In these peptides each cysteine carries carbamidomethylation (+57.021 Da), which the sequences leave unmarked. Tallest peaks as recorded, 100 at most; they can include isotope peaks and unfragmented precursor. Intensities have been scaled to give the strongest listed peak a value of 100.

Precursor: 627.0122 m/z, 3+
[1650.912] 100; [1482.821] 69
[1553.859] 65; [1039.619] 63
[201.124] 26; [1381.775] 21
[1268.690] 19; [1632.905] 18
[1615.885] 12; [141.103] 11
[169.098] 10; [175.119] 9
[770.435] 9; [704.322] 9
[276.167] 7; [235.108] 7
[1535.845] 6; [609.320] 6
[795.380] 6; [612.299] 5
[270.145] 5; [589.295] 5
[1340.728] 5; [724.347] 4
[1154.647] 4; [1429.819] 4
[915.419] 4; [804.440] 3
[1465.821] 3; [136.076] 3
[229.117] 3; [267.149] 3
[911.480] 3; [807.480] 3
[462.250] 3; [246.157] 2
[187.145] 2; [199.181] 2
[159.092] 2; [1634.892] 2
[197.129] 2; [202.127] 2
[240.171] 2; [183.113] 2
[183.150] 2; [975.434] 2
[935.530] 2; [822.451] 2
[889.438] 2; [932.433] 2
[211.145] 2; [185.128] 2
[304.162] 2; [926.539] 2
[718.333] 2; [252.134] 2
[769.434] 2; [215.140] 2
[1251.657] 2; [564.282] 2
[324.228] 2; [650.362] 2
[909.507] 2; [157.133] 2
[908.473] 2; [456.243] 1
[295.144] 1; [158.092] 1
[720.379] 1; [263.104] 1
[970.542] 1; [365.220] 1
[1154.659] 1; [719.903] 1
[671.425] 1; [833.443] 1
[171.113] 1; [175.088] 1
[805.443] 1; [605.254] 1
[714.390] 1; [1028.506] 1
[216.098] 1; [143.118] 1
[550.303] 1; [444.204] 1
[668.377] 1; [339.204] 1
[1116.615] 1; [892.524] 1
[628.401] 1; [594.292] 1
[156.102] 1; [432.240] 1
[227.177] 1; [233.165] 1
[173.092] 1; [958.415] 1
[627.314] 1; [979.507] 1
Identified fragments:
| m/z | ion |
|---|---|
| 175.119 | y1 +R |
| 246.157 | y2 +A |
| 432.240 | y3 +W |
| 770.435 | y6 +PQL |
| 926.539 | y7 +R |
| 1039.619 | y8 +I |
| 1154.647 | y9 +D |
| 1268.690 | y10 +N |
| 1381.775 | y11 +L |
| 1482.821 | y12 +T |
| 1553.859 | y13 +A |
| 1650.912 | y14 +P |
| 229.117 | b2 +DL |
| 158.092 | y1-NH3 |
| 909.507 | y7-NH3 |
| 1251.657 | y10-NH3 |
| 1535.845 | y13-H2O |
| 1632.905 | y14-H2O |
| 201.124 | a2 |
| 141.103 | int(PA-CO) |
| 169.098 | int(PA) |
| 173.092 | int(AT) |
| 183.150 | int(LP-CO) |
| 187.145 | int(TL-CO) |
| 197.129 | int(TL-H2O) |
| 211.145 | int(LP) |
| 215.140 | int(TL) |
| 252.134 | int(PAT-H2O) |
| 270.145 | int(PAT) |
| 339.204 | int(PQL) |
| 444.204 | int(TLND) |
| 456.243 | int(LNDI) |
| 612.299 | int(PATLND) |
| 159.092 | W immonium |
| 202.127 | a2 M+1 |
Proposed sequence: DLPATLNDIRPQLWAR
Match confidence: 99%
Mods: none | Calculated monoisotopic mass: 1878.0112 Da | Backbone bonds with an ion: 12 of 15 | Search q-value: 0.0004 | Measured neutral mass: 1878.015 Da | Order not shown by the fragments: D1-L2, P11-L13

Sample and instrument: Sample organism: Enterobacter cloacae. Experimental condition: strain: ATCC 23355; material: cell lysate; extract: streptavidin enrichment of click-labelled proteins. enzyme=trypsin. These spectra were measured on Q Exactive Plus. Where isotope peaks gave a fragment's charge, it was converted to its singly charged m/z.